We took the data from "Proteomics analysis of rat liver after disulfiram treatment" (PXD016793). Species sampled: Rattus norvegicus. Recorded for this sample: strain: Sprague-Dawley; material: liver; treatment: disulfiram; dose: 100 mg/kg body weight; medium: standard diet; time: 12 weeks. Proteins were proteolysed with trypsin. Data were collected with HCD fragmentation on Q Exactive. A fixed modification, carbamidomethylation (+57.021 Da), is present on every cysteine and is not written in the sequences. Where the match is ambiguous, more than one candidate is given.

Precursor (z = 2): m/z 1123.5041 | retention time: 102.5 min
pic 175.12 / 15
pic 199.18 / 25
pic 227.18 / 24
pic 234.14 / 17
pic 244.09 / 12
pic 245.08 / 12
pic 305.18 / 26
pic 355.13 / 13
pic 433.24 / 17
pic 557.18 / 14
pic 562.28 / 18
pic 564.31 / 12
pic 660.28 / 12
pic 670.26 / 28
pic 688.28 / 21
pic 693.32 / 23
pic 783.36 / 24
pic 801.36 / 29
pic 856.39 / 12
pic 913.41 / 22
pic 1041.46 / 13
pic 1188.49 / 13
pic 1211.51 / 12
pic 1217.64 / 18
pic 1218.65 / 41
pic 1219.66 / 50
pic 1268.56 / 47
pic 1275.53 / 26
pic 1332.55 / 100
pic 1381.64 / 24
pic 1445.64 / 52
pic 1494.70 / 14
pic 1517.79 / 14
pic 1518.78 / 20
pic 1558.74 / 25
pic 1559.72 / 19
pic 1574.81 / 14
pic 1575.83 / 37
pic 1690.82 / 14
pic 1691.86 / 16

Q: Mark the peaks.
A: [(199.18, "internal-LL-28"), (227.18, "internal-LL"), (234.14, "y2"), (244.09, "internal-GEG"), (245.08, "b2"), (305.18, "y3"), (433.24, "y4"), (557.18, "b6-18"), (562.28, "y5"), (660.28, "a7"), (670.26, "b7-18"), (688.28, "b7"), (693.32, "y6"), (783.36, "b8-18"), (801.36, "b8"), (856.39, "y7"), (913.41, "y8"), (1041.46, "y9"), (1268.56, "y12-64"), (1275.53, "y11"), (1332.55, "y12"), (1381.64, "y13-64"), (1445.64, "y13"), (1558.74, "y14")]

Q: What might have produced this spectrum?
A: DEGEGSLLLGSM(+15.99)QGYMEQASK
Confidence in the match: secure

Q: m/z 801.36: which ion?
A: The identity of the m/z 801.36 peak is b8: the first 8 residues (DEGEGSLL), charge 1+.

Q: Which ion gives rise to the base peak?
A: That's y12 at m/z 1332.55, in other words the last 12 residues (GSMQGYMEQASK), charge 1+.

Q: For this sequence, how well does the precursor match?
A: m/z calculated: 1123.5012. Resulting error: +2.6 ppm.

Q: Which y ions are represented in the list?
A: y2, y3, y4, y5, y6, y7, y8, y9, y11, y12, y13 and y14.